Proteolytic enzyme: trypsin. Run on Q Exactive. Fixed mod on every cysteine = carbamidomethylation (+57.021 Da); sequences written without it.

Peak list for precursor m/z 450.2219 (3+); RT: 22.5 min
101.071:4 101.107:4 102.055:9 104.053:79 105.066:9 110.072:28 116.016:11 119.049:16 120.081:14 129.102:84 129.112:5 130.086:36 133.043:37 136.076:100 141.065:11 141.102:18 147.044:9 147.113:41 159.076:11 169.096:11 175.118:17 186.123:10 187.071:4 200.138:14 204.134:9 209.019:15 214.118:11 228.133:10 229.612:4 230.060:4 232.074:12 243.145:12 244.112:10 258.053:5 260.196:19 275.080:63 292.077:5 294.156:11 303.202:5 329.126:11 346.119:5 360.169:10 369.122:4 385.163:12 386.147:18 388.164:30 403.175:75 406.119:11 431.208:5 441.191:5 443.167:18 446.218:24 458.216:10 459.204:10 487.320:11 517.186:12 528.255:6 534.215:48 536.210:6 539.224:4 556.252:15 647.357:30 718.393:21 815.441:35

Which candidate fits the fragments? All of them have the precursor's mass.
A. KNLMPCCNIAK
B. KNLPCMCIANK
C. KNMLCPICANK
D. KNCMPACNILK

KNCMPACNILK, listed as D. Ion matches (b and y): 2 for A, 2 for B, 2 for C and 9 for D.

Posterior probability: 99%
Annotation: a1 101.107; M immonium 104.053; y1-H2O 129.102; y1-NH3 130.086; C(cam) immonium 133.043; y1 147.113; b2 243.145; y2 260.196; internal PAC 329.126; internal ACN 346.119; b3-H2O 385.163; b3-NH3 386.147; internal CNI 388.164; b3 403.175; internal NCM 406.119; internal PACN 443.167; internal ACNI 459.204; y4 487.320; b4-NH3 517.186; b4 534.215; internal PACNI 556.252; y5 647.357; y6 718.393; y7 815.441